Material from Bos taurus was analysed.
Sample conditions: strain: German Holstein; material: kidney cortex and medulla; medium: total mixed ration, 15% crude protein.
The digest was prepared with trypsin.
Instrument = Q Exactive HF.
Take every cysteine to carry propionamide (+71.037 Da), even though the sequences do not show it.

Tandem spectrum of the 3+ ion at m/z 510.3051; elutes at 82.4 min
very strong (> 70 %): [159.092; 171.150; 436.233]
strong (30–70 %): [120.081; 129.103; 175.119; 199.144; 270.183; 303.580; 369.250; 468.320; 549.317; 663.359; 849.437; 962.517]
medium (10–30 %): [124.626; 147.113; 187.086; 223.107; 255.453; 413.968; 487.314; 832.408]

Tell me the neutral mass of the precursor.
The neutral mass is 1527.893 Da, from (m/z − 1.00728) × 3.

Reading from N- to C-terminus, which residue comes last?
Arginine (R).

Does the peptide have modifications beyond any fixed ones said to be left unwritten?
No, there is none to report.

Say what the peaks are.
120.081 imm(F)
159.092 imm(W)
171.150 a2
175.119 y1
199.144 b2
270.183 int(VGI)
369.250 int(VVGI)
436.233 y3
468.320 b5
549.317 y4
663.359 y5
832.408 y6-NH3
849.437 y6
962.517 y7

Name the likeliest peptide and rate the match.
VVVGIVLWNIFNR (confident, 99%)

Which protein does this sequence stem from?
Apoptosis-inducing factor 1, mitochondrial (AIFM1, A0AAA9SP56), residues 572 to 584.

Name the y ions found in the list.
y1, y3, y4, y5, y6 and y7.